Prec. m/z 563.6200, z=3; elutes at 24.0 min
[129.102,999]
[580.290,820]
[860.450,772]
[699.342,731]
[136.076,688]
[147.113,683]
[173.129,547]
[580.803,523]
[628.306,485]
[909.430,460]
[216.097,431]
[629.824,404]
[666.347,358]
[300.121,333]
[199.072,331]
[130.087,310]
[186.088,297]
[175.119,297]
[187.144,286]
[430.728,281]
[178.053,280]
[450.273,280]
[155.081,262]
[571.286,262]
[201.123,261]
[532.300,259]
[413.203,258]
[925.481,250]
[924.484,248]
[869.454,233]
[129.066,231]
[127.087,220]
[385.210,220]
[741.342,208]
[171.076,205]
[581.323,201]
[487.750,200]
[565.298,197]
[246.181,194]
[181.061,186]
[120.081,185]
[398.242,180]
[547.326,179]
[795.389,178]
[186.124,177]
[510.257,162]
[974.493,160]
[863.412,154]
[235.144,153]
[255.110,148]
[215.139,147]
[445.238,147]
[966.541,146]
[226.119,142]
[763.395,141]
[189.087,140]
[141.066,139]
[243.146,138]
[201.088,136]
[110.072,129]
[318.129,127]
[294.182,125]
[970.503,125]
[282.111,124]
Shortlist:
#1 ESTLVGGANPTDKNSAK (99%)
Modified residues: none
Molecular formula: C69H117N21O28
Theoretical neutral mass: 1687.8377 Da
Mass error: +0.3 ppm
Bonds covered: 8 of 16
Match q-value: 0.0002
Neutral mass: 1687.838 Da
Fragment annotation: 129.102 is y1-H2O; 130.087 is y1-NH3; 147.113 is y1; 186.088 is internal GGA; 189.087 is a2; 199.072 is b2-H2O; 201.123 is y2-NH3; 300.121 is b3-H2O; 318.129 is b3; 413.203 is b4-H2O; 430.728 is y8^2; 487.750 is y9^2; 547.326 is y5; 571.286 is y12-H2O^2; 580.290 is y12^2; 629.824 is y13^2; 763.395 is y7; 860.450 is y8; 909.430 is b10-NH3; 974.493 is y9
Probably mixed in: TNNETDGFVK (2+), giving 216.097 is b2; 246.181 is y2; 450.273 is y4; 565.298 is y5; 666.347 is y6; 795.389 is y7

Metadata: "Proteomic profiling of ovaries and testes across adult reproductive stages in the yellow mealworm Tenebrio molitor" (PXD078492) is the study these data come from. Taxon: Tenebrio molitor. The study profiles the proteomes of adult yellow mealworm gonads to follow reproductive ageing. Ovaries and testes were taken from one eclosion cohort at 1, 20 and 50 days after eclosion: newly emerged adults, peak oviposition and post-peak. Experimental condition: material: ovary; time: 1 days post-eclosion. Digest: trypsin. Mass spectrometer Q Exactive HF, fragmentation HCD.